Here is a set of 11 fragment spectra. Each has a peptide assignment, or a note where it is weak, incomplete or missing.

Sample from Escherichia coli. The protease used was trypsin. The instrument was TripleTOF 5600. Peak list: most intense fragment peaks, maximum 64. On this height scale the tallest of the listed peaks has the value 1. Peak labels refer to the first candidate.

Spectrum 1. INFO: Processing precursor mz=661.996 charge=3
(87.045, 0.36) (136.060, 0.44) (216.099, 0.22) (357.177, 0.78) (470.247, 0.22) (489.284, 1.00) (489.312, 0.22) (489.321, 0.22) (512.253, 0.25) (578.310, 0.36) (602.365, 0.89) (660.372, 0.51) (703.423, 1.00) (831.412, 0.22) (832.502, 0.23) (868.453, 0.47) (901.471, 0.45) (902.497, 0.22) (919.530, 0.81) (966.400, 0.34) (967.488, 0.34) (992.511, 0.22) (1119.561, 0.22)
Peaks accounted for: 489.284: y4 | 703.423: y6 | 602.365: y5 | 357.177: b3 | 901.471: y8-H3PO4 | 967.488: b9-H2O | 216.099: a2
Top candidate: NELLDVSDVS[+79.9663]ETINSIR - 0.80; or NELLDVS[+79.9663]DVSETINSIR - 0.05
The doubt is over which residue is modified.

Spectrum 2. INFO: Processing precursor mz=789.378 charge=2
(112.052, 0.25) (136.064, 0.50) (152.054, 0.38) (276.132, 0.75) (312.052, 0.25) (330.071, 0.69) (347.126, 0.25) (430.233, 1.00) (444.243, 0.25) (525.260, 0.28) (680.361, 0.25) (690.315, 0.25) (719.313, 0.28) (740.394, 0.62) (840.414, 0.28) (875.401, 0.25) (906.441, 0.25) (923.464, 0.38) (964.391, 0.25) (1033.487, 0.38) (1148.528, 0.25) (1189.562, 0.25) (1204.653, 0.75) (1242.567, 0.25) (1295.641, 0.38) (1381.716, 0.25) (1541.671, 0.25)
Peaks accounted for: 430.233: y4 | 276.132: b2 | 1204.653: y11-H3PO4 | 740.394: prec-H3PO4++ | 923.464: y8 | 680.361: y6 | 906.441: y8-NH3 | 1148.528: b9
Top candidate: FQLS[+79.9663]VQDIHPGEK - 0.90
Mods: phosphorylation on S4 | Calculated monoisotopic mass: 1576.7287 Da | Matched intensity: 42%

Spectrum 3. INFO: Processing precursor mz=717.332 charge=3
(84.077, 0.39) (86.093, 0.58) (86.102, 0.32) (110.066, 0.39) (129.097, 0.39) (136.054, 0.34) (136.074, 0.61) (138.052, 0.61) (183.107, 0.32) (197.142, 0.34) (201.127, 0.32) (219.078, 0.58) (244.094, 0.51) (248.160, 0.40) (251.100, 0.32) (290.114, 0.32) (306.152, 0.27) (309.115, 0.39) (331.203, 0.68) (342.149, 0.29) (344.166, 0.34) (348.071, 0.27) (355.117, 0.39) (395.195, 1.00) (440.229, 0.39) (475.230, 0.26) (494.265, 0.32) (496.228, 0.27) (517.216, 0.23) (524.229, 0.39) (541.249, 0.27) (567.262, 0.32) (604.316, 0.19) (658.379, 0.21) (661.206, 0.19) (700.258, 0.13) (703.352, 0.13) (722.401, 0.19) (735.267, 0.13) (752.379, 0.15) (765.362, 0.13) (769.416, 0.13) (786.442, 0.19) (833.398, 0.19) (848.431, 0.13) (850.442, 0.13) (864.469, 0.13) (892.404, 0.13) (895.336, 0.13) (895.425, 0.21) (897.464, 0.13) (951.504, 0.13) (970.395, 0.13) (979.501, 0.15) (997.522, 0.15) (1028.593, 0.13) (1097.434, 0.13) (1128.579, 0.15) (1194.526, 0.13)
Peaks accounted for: 395.195: y3 | 136.074: imm(Y) | 219.078: b2 | 244.094: int GAD | 248.160: y2 | 494.265: y4 | 290.114: b3 | 658.379: y6-CH4SO | 833.398: y7-NH3 | 850.442: y7
Top candidate: AM[+15.9949]AYAQGADYLEQDLVM[+15.9949]TK - 0.90
Mods: oxidation on M2 and oxidation on M17 | Calculated monoisotopic mass: 2148.9708 Da | Matched intensity: 25%

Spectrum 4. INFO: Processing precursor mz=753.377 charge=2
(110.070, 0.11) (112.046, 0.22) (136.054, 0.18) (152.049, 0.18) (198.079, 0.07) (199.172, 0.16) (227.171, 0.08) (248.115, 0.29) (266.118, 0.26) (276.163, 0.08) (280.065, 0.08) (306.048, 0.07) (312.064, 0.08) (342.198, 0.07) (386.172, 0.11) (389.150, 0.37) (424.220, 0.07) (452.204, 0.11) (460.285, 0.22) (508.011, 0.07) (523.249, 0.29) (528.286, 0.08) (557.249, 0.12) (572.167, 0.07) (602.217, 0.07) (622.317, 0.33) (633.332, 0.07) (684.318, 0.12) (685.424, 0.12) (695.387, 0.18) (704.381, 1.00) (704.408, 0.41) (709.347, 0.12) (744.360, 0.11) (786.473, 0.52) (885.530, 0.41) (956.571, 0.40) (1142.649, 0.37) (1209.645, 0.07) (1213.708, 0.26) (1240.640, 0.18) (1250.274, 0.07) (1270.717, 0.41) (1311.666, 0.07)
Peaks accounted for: 704.381: prec-H3PO4++ | 885.530: y9-H3PO4 | 1270.717: y13-H3PO4 | 956.571: y10-H3PO4 | 1142.649: y11-H3PO4 | 622.317: b6 | 248.115: b3-H2O | 523.249: b5 | 1213.708: y12-H3PO4 | 460.285: y4 | 1240.640: y11 | 684.318: y6 | 110.070: imm(H) | 452.204: b4 | 744.360: prec-H2O++ | 1311.666: y12
Top candidate: HGAWAVTVGS[+79.9663]AITR - 0.55; or HGAWAVT[+79.9663]VGSAITR - 0.25; or HGAWAVTVGSAIT[+79.9663]R - 0.15
The doubt is over which residue is modified.

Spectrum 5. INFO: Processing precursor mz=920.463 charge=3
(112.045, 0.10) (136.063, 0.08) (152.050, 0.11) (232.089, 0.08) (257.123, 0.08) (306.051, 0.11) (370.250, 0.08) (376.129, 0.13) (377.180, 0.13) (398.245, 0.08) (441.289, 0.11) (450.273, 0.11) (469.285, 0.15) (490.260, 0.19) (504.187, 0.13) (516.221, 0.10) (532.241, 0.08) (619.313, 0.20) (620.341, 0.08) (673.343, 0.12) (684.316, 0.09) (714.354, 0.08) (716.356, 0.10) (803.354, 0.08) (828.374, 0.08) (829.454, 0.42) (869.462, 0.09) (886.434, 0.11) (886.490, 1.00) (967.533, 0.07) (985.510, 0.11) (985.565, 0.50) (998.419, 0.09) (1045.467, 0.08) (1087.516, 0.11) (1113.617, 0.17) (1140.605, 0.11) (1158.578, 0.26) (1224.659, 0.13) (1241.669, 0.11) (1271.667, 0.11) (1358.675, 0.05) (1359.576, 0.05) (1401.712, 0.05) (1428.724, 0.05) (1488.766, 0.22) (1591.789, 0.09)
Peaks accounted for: 829.454: y7 | 619.313: y5 | 1113.617: y10 | 469.285: b6 | 377.180: y3 | 441.289: a6 | 1087.516: b12 | 1241.669: y11 | 370.250: a5 | 398.245: b5 | 967.533: y9-H2O | 1358.675: b15 | 1401.712: y12
Top candidate: GGLGLAEDTSDAAISC[+57.0215]QQVGPIELSDR - 0.90
Mods: carbamidomethylation on C16 | Calculated monoisotopic mass: 2758.3080 Da | Matched intensity: 26%

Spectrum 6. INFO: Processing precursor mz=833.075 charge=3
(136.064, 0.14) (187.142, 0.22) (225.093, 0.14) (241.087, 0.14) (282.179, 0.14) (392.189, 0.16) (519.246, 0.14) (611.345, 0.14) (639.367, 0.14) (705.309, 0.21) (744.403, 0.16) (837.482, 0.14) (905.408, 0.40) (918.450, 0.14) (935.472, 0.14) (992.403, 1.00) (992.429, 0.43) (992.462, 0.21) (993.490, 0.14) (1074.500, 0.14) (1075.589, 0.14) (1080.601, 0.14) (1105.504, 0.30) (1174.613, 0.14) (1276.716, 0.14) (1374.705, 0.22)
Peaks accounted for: 992.429: y9 | 905.408: y8 | 1105.504: y10 | 1374.705: b13-H2O | 705.309: y6 | 992.462: b9 | 1174.613: b11-H2O | 519.246: y4 | 837.482: b8-H3PO4 | 918.450: b8-NH3 | 935.472: b8
Top candidate: LQTLGLT[+79.9663]QGTVVTISAEGEDEQK - 0.35; or LQT[+79.9663]LGLTQGTVVTISAEGEDEQK - 0.35; or LQTLGLTQGT[+79.9663]VVTISAEGEDEQK - 0.15; or LQTLGLTQGTVVT[+79.9663]ISAEGEDEQK - 0.05
The doubt is over which residue is modified.

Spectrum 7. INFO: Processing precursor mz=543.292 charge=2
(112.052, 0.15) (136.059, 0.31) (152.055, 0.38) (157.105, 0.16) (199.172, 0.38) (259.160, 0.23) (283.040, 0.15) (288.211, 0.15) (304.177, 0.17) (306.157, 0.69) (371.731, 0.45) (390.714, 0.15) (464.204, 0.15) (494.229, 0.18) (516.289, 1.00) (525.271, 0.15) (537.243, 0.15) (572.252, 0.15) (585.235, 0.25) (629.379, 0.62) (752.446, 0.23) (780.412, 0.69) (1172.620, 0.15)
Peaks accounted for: 306.157: y2 | 780.412: b6 | 304.177: b2 | 390.714: b6++ | 572.252: y4
Top candidate: RFPLHEMR - 0.90
Mods: none | Calculated monoisotopic mass: 1084.5600 Da | Matched intensity: 26%

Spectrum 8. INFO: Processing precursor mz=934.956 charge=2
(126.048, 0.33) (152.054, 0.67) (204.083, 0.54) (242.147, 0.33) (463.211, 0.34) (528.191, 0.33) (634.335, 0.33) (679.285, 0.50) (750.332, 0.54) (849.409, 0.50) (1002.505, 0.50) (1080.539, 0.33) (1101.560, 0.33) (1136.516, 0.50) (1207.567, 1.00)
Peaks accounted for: 1207.567: y11 | 750.332: y6 | 679.285: y5 | 849.409: y7 | 1136.516: y10 | 463.211: y3 | 242.147: b3 | 1101.560: b11-H2O
Top candidate: AAVLC[+57.0215]FAAESVATDC[+57.0215]QR - 0.90
Mods: carbamidomethylation on C5 and carbamidomethylation on C15 | Calculated monoisotopic mass: 1867.8557 Da | Matched intensity: 57%

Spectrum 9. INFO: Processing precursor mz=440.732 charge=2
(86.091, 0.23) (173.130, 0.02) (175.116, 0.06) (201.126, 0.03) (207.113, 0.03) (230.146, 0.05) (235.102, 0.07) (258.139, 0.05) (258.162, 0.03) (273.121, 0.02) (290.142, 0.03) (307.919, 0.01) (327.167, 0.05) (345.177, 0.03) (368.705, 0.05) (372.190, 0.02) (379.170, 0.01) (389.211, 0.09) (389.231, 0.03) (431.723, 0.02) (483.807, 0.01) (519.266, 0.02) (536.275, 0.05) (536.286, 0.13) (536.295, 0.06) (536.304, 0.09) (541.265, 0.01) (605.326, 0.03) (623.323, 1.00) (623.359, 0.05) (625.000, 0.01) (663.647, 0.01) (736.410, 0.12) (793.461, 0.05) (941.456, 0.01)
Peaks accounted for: 623.323: y5 | 536.286: y4 | 736.410: y6 | 389.211: y3 | 175.116: y1 | 230.146: a3 | 327.167: b4-H2O | 368.705: y6++ | 345.177: b4 | 290.142: y2 | 519.266: y4-NH3 | 273.121: y2-NH3 | 372.190: y3-NH3 | 431.723: prec-H2O++
Top candidate: SGISFVDR - 0.99
Mods: none | Calculated monoisotopic mass: 879.4450 Da | Matched intensity: 65%

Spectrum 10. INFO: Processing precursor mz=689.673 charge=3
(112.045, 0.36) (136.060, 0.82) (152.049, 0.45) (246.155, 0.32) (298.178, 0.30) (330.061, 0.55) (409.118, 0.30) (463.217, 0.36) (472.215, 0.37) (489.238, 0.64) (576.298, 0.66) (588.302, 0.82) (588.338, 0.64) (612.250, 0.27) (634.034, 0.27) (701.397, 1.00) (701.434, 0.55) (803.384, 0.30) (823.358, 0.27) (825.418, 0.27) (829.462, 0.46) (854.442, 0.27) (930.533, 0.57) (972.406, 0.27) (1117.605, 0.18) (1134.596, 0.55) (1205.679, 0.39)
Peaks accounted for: 701.397: y6 | 588.302: y5 | 489.238: y4 | 1134.596: y10 | 829.462: y7 | 472.215: y4-NH3 | 246.155: y2 | 972.406: b10-H2O
Top candidate: NAQGMC[+57.0215]SLAGFTQIVNEAR - 0.90
Mods: carbamidomethylation on C6 | Calculated monoisotopic mass: 2065.9673 Da | Matched intensity: 36%

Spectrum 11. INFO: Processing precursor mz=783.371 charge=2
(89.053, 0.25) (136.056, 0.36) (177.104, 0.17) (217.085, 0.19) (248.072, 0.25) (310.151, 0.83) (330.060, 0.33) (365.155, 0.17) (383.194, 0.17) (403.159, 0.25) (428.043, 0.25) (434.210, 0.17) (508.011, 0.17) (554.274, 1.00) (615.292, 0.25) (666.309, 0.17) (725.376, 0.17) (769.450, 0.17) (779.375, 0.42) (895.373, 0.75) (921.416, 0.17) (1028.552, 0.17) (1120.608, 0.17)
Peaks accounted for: 554.274: y5 | 310.151: y3 | 895.373: b8-H2O | 383.194: b4
Top candidate: [-17.0265]-QGITSY[+79.9663]SLVPFPGH - 0.30; or [-17.0265]-QGITSYS[+79.9663]LVPFPGH - 0.15; or [-17.0265]-QGITS[+79.9663]YSLVPFPGH - 0.10
The doubt is over which residue is modified.